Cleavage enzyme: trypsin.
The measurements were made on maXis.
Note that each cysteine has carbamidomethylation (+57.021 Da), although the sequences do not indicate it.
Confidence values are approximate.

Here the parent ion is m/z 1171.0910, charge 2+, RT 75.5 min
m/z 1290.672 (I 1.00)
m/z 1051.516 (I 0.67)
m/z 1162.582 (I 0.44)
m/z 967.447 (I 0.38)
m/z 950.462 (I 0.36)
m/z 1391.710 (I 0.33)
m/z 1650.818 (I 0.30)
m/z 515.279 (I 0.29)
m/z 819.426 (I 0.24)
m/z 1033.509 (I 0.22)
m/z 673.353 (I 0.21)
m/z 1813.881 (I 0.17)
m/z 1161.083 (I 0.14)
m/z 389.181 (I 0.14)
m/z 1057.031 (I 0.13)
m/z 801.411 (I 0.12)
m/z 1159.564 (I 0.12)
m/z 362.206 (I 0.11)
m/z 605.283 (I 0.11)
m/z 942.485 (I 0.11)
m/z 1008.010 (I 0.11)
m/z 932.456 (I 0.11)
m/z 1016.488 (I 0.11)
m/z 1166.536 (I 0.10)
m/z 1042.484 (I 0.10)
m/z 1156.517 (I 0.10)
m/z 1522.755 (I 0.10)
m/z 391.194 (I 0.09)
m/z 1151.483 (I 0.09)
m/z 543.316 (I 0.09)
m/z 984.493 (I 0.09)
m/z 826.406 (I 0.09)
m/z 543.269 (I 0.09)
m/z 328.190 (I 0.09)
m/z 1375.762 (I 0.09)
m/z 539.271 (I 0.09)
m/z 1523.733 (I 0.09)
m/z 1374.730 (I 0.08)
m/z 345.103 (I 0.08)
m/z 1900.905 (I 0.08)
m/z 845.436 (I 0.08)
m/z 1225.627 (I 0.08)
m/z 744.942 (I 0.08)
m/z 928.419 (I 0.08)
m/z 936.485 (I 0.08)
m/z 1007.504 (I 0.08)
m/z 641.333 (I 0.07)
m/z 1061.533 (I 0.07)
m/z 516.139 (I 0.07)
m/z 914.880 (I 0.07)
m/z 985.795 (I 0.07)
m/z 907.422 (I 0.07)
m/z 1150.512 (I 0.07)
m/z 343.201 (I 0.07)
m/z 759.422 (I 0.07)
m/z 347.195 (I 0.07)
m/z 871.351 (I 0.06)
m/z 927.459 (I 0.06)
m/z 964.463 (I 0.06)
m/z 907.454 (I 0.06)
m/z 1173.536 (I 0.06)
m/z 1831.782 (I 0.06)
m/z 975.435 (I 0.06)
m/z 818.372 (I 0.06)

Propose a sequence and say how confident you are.
DLVLSYGAMTPLLSQFNENTK
Probability: 99%

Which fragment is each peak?
328.190 b3; 362.206 y3; 605.283 y5; 673.353 b6-H2O; 801.411 b8-H2O; 819.426 b8; 907.454 y16++; 932.456 b9-H2O; 950.462 b9; 967.447 y8; 1007.504 y18++; 1008.010 y18++ iso1; 1033.509 b10-H2O; 1051.516 b10; 1057.031 y19++; 1162.582 precursor-NH3++; 1290.672 y11; 1374.730 b13; 1391.710 y12; 1522.755 y13; 1650.818 y15; 1813.881 y16; 1900.905 y17

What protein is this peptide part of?
Importin subunit alpha-3 (IMPA3, O04294), residues 197 to 217 (shared; other genes: 2).